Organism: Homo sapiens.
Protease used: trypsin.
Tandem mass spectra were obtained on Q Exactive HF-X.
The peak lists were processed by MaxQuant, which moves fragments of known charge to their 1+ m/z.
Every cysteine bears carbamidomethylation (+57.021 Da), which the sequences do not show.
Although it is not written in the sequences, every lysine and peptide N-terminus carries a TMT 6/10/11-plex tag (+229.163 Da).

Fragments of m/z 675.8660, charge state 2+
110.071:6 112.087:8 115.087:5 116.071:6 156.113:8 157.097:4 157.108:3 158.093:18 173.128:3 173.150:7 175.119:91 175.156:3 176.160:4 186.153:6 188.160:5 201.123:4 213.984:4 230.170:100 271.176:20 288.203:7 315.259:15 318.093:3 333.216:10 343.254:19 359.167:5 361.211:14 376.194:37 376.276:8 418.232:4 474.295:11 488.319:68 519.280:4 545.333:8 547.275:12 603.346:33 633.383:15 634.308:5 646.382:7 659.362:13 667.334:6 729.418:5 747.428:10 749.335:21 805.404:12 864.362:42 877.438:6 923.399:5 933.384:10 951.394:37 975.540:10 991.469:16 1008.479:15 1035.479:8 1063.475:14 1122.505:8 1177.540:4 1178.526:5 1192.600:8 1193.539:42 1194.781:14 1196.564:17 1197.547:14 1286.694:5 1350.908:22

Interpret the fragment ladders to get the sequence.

Precursor neutral mass is 1349.717 Da (m/z 675.8660, charge state 2+).

Reading from the C-terminal end, the y series starts at water plus a proton (19.018):
y1 175.119: +156.101 = R
y3 376.194: +201.075 = tentatively N + S, order unknown
y 877.438: +501.244 = a gap, left open
y 1008.479: +131.041 = M
Between the last y ion and the whole peptide (MH+): 342.25 = L/I with the terminal +229.16

The b-ion series, read from the N-terminus, with a start of 1.007 (one proton):
b1 343.254: +342.247 = L/I with the terminal +229.16
b2 474.295: +131.041 = M
b3 545.333: +71.038 = A
b4 646.382: +101.049 = T
b5 747.428: +101.046 = T
b7 975.540: +228.112 = tentatively D + L/I, or E + V, or M + P, order unknown
From the end of the b ladder to the whole peptide (MH+, less water): 357.17 = a gap, left open

So far the sequence reads LMATT<228.112><201.075>R, with masses in place of the unread parts. I and L are not distinguished.

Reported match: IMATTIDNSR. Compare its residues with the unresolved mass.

Gap 228.112 -> ID (228.111)
Gap 201.075 -> NS (201.075)
Whole peptide: calculated 1349.718 Da, measured 1349.717.

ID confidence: 0.99
Marked peaks: 112.087 immonium R-NH3 | 157.108 y(1)-H2O | 158.093 y(1)-NH3 | 175.119 y(1) | 230.170 intact tag | 315.259 a(1) | 343.254 b(1) | 359.167 y(3)-NH3 | 376.194 y(3) | 474.295 b(2) | 545.333 b(3) | 646.382 b(4) | 729.418 b(5)-H2O | 747.428 b(5) | 877.438 y(8) | 975.540 b(7) | 1008.479 y(9)